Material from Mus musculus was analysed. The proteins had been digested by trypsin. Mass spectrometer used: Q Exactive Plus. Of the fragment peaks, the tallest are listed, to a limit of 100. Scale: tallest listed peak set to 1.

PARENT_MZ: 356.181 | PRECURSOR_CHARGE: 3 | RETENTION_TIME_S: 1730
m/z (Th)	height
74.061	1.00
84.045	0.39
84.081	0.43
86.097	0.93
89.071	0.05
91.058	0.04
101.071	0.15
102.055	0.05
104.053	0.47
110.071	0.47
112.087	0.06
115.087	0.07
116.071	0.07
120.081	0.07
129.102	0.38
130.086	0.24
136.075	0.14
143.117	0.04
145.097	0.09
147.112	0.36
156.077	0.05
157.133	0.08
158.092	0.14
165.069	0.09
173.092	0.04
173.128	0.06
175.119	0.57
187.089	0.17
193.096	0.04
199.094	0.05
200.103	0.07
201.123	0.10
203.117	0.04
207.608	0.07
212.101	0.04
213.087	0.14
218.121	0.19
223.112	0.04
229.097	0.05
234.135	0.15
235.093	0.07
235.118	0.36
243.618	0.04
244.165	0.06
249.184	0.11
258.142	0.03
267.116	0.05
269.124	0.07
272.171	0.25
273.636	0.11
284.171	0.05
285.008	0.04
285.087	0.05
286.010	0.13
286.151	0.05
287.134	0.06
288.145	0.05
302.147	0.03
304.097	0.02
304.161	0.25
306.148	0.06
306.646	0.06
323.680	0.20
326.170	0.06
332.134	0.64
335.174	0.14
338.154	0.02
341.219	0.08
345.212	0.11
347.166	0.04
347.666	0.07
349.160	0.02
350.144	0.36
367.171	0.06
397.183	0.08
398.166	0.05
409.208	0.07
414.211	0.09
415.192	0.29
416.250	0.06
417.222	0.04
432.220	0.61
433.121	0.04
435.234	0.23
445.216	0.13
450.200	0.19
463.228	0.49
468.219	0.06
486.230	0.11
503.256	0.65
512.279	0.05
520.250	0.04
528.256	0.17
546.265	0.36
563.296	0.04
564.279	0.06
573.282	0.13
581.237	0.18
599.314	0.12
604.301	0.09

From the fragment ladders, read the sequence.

Taking the precursor at m/z 356.181 with its charge of 3+, we get a neutral mass of 1065.521 Da.

From a start of water plus a proton (19.018), the y ions read from the C-terminal end:
y1 175.119: +156.101 = R
y2 304.161: +129.042 = E
y3 432.220: +128.059 = Q
y4 503.256: +71.036 = A
y5 604.301: +101.045 = T
Interval from the last y ion to the full peptide (MH+): 462.23 = a gap of unknown composition

b series, read from the N-terminus, starting from a proton (1.007):
b2 235.118: +234.111 = possibly A + Y, or F + S, or H + P
b3 350.144: +115.026 = D
b4 463.228: +113.084 = L/I
b5 564.279: +101.051 = T

From these steps alone: {234.111}DLTAQER. L = Leu or Ile.

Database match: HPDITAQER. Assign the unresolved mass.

234.111: HP, 234.112 by calculation
Total: 1065.520 Da calculated, 1065.521 Da from the precursor.

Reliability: 99%
Fragment matches: 74.061 immonium T; 84.045 immonium E-H2O; 86.097 immonium L/I; 101.071 immonium Q; 102.055 immonium E; 110.071 immonium H; 112.087 immonium R-NH3; 145.097 internal TA-CO; 158.092 y1-NH3; 173.092 internal TA; 175.119 y1; 200.103 internal AQ; 207.608 y3-H2O++; 213.087 internal PD; 223.112 b4-H2O++; 235.118 b2; 243.618 y4-NH3++; 273.636 b5-H2O++; 286.151 y2-H2O; 287.134 y2-NH3; 304.161 y2; 326.170 internal PDI; 332.134 b3-H2O; 350.144 b3; 414.211 y3-H2O; 415.192 y3-NH3; 432.220 y3; 435.234 a4; 445.216 b4-H2O; 463.228 b4; 486.230 y4-NH3; 503.256 y4; 546.265 b5-H2O; 564.279 b5; 604.301 y5